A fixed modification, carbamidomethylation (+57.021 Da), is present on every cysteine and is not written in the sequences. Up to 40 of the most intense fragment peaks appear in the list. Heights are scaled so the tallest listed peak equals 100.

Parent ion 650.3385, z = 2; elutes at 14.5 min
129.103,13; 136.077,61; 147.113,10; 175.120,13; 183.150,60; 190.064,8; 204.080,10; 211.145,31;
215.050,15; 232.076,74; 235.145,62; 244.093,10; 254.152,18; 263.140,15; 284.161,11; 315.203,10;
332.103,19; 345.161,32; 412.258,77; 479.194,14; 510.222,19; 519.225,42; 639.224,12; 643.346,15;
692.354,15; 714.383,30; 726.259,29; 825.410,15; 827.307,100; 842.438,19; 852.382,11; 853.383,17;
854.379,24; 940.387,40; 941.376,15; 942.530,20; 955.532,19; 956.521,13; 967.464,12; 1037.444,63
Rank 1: ACILQASGSPPAK
Conf.: 0.99
Not ruled out: none found
Formula: C55H94N16O18S
Explained intensity: 31%
Bonds covered: 8 of 12
From protein: B-cell lymphoma 6 protein (BCL6, P41182)
Termini: one end was not made by the enzyme
Annotated peaks: y1-H2O+ = 129.103, y1+ = 147.113, a2+ = 204.080, b2+ = 232.076, y3+ = 315.203, b3+ = 345.161, y4+ = 412.258, y7+ = 643.346, y8+ = 714.383, y9-NH3+ = 825.410, y9+ = 842.438, y10+ = 955.532, b10-H2O+ = 967.464

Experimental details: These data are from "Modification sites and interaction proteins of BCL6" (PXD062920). Species of origin: Homo sapiens. For digestion, trypsin was used. The spectra come from Orbitrap Fusion Lumos, and fragmentation was by HCD.